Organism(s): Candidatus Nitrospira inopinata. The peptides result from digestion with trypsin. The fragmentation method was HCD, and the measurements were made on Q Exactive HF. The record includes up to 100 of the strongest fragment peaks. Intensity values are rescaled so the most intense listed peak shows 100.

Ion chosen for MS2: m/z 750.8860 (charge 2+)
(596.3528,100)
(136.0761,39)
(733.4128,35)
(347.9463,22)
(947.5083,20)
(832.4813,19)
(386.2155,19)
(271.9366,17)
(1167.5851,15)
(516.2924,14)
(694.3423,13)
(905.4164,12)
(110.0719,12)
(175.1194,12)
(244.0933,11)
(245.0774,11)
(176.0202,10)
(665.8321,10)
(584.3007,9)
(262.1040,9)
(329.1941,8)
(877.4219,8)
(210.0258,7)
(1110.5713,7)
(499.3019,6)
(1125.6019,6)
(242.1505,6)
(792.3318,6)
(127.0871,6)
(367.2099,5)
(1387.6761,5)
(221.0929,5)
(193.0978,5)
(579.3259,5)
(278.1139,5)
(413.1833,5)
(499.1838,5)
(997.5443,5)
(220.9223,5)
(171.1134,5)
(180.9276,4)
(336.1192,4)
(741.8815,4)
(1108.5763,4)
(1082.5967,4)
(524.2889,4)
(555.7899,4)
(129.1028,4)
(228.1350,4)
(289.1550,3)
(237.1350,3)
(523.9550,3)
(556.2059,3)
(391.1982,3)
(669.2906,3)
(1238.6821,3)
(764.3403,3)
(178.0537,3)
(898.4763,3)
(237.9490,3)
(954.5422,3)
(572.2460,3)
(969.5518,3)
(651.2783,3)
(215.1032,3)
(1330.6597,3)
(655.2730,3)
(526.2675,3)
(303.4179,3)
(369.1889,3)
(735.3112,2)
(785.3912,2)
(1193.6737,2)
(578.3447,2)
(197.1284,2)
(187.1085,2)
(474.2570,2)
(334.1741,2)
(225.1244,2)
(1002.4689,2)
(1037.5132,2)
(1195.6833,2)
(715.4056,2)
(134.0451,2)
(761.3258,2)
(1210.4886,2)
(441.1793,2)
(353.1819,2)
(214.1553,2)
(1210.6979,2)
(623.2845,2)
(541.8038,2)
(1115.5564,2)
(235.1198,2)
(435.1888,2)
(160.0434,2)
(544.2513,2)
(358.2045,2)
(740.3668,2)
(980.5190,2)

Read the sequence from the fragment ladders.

The precursor, m/z 750.8860 with charge state 2+, has neutral mass 1499.757 Da.

y ladder (C-terminus first), start = water + proton (19.018):
y1 175.1194: +156.1016 = R
y3 329.1941: +154.0747 = a gap consistent with G + P
y4 386.2155: +57.0214 = G
y5 499.3019: +113.0864 = L/I
y6 596.3528: +97.0509 = P
y7 733.4128: +137.0600 = H
y8 832.4813: +99.0685 = V
y9 947.5083: +115.0270 = D
y10 1110.5713: +163.0630 = Y
y11 1167.5851: +57.0138 = G
y12 1330.6597: +163.0746 = Y
y13 1387.6761: +57.0164 = G
Last y ion to MH+: 113.09 = L/I

b ions, from the N-terminus, starting at a proton (1.007):
b2 171.1134: +170.1061 = a gap consistent with A + V, or G + L/I
b3 334.1741: +163.0607 = Y
b4 391.1982: +57.0241 = G
b6 669.2906: +278.0924 = a gap consistent with D + Y, or F + M, or M + M(+15.99)
b8 905.4164: +236.1258 = a gap consistent with H + V
b9 1002.4689: +97.0525 = P
b10 1115.5564: +113.0875 = L/I

Together the steps give LGYGYDVHPLG<154.0747>R, with each open stretch written as its mass. L is written for L/I.

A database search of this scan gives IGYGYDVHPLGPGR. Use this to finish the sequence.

- PG: calculated 154.074, observed 154.0747
The peptide's calculated mass is 1499.752 Da.

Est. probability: 0.99
Fragment assignments: 175.12 [y1]; 329.19 [y3]; 386.22 [y4]; 499.30 [y5]; 596.35 [y6]; 733.41 [y7]; 367.21 [y7(2+)]; 832.48 [y8]; 947.51 [y9]; 474.26 [y9(2+)]; 1110.57 [y10]; 555.79 [y10(2+)]; 1167.59 [y11]; 584.30 [y11(2+)]; 1330.66 [y12]; 665.83 [y12(2+)]; 1387.68 [y13]; 694.34 [y13(2+)]; 171.11 [b2]; 334.17 [b3]; 391.20 [b4]; 669.29 [b6]; 905.42 [b8]; 1002.47 [b9]; 1115.56 [b10]; 369.19 [y4-NH3]; 579.33 [y6-NH3]; 651.28 [b6-H2O]; 877.42 [a8]; 741.88 [p-H2O(2+)]; 187.11 [int DV-CO]; 193.10 [int GY-CO]; 215.10 [int DV]; 221.09 [int GY]; 235.12 [int HP]; 237.14 [int VH]; 278.11 [int GYG]; 336.12 [int GYD]; 435.19 [int GYDV]; 441.18 [int GYGY]; 499.18 [int YGYD]; 110.07 [Imm-H]; 136.08 [Imm-Y]